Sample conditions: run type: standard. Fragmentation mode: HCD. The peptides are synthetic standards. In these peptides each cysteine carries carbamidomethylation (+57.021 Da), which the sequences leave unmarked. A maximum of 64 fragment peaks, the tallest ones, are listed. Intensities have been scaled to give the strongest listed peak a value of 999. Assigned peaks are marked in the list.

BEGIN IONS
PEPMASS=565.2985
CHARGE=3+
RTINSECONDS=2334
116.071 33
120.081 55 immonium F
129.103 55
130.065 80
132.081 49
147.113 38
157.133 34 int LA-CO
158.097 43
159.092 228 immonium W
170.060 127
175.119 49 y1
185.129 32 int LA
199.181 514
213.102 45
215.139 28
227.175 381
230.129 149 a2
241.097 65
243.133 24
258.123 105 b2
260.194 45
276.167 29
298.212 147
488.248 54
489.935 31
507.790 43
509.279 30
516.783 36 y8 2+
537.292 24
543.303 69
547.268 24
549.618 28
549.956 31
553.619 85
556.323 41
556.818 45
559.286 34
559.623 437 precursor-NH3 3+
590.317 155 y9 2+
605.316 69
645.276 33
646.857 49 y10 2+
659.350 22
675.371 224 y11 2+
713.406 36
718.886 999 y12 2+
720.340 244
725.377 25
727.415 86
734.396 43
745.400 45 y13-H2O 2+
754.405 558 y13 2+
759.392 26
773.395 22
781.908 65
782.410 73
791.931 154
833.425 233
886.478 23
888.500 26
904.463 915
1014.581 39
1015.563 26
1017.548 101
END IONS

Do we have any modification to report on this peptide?
Nope.

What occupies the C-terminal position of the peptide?
The residue is arginine (R).

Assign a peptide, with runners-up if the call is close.
  WASGIFYRPEQLAR - near certain, 99%

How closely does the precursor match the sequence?
The computed m/z is 565.2985; the error is therefore 0.0 ppm.

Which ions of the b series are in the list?
b2.

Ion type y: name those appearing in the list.
y1, y8, y9, y10, y11, y12 and y13.